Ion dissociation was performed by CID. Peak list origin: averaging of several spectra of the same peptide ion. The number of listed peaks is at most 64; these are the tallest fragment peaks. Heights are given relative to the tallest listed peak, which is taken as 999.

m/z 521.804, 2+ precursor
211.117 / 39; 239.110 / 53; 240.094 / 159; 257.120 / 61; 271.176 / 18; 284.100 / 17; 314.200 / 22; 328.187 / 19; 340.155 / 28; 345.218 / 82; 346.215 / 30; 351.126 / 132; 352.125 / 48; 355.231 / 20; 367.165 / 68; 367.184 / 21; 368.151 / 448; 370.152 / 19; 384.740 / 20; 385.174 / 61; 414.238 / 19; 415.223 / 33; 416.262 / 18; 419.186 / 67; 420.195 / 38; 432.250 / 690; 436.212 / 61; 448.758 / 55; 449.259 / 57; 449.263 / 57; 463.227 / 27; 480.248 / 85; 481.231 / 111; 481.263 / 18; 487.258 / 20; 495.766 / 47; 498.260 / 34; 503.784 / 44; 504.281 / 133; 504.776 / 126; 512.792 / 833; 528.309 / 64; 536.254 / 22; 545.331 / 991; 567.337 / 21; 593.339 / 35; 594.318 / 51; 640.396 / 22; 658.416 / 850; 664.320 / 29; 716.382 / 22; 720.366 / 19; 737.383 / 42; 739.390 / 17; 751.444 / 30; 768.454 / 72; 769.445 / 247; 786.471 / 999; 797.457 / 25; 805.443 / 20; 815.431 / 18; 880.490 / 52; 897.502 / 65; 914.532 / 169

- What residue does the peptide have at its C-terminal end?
  The residue is arginine (R).

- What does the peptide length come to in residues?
  Number of residues: 9.

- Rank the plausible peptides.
  QQQLLSGIR 0.99

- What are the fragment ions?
  239.110 b2-H2O; 240.094 b2-NH3; 257.120 b2; 314.200 internal LLS; 345.218 y3; 346.215 y3 isotope; 355.231 internal QLL; 367.165 b3-H2O; 368.151 b3-NH3; 385.174 b3; 414.238 y4-H2O; 415.223 y4-NH3; 432.250 y4; 448.758 y8-H2O 2+; 449.259 y8-NH3 2+; 449.263 y8-H2O 2+ isotope; 480.248 b4-H2O; 481.231 b4-NH3; 498.260 b4; 512.792 precursor-H2O 2+; 528.309 y5-NH3; 545.331 y5; 594.318 b5-NH3; 658.416 y6; 737.383 b7-H2O; 768.454 y7-H2O; 769.445 y7-NH3; 786.471 y7; 897.502 y8-NH3; 914.532 y8

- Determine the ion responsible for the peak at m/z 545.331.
  The peak at m/z 545.331 is y5: the last 5 residues (LSGIR), charge 1+.

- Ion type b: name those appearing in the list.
  b2, b3 and b4.

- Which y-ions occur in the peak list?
  y3, y4, y5, y6, y7 and y8.

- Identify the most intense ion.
  m/z: 786.471 | Ion: y7 | Description: the last 7 residues (QLLSGIR), charge 1+